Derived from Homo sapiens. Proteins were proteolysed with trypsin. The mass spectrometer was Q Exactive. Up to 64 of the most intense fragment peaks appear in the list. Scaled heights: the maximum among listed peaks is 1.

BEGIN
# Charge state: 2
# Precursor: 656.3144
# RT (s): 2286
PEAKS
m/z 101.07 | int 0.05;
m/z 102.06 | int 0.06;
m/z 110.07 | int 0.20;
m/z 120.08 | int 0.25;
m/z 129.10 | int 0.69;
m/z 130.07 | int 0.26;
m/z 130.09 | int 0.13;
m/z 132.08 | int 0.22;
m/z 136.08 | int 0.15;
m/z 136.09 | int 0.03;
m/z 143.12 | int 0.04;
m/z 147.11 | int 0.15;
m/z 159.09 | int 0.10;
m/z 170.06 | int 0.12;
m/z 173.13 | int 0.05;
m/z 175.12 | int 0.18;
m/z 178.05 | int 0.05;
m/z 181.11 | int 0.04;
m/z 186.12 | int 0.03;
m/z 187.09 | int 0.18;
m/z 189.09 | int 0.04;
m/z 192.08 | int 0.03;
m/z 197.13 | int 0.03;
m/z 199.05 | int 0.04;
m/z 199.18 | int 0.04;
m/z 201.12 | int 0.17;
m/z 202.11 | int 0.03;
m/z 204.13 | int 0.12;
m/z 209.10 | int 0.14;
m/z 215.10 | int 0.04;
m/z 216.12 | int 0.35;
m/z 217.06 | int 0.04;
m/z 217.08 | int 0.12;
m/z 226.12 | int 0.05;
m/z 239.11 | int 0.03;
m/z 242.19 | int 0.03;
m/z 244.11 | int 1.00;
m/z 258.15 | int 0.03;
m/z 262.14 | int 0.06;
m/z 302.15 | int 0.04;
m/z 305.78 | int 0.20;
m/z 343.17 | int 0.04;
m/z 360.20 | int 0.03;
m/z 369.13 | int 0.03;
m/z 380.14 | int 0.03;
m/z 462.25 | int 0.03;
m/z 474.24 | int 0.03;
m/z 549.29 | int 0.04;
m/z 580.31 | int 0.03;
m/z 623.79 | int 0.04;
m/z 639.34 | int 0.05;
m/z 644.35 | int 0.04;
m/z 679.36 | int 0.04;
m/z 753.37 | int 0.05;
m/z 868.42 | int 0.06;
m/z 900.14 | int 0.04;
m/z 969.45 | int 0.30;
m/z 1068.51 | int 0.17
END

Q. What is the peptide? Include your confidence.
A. {"GWVTDGFSSLKD": "99%"}

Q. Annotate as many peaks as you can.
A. b2+ (244.11), a2+ (216.12), y9+ (969.45), Imm-F (120.08), y10+ (1068.51), Imm-W (159.09), y8+ (868.42), y2+ (262.14), y7+ (753.37), y5+ (549.29), b3+ (343.17), y4+ (462.25)